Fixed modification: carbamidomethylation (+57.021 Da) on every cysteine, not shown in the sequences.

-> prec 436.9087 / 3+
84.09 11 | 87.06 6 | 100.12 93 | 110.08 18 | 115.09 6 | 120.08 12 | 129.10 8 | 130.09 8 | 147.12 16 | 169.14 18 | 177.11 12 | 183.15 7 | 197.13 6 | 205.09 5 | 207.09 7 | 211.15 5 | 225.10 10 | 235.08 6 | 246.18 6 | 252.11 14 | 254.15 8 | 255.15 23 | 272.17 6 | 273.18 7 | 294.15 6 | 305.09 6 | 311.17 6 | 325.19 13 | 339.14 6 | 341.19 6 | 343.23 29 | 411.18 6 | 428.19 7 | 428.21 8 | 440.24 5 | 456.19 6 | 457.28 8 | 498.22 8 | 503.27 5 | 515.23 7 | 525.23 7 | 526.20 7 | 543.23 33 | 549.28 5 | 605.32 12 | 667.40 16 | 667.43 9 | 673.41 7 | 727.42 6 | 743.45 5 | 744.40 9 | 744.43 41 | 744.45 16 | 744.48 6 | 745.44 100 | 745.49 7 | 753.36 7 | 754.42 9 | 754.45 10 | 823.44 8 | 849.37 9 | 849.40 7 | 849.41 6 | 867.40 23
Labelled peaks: 147.12 [y1 +K], 246.18 [y2 +V], 343.23 [y3 +P], 457.28 [y4 +N], 667.40 [y6 +PI], 754.45 [y7 +S], 503.27 [y9 2+ +NH], 605.32 [y11 2+ +GF], 440.24 [y4-NH3], 129.10 [a2], 120.08 [F immonium]
Best candidate: VGFNHSPINPVK 99%
Chemical formula: C60H93N17O16
Calculated monoisotopic mass: 1307.6986 Da
Precursor mass error: +4.3 ppm
Intensity explained: 16%
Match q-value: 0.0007
Order not fixed by the main ion series: G2-F3, N4-H5, P7-I8

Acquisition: Experimental condition: organism: Helicobacter pylori. The proteins were cleaved with trypsin.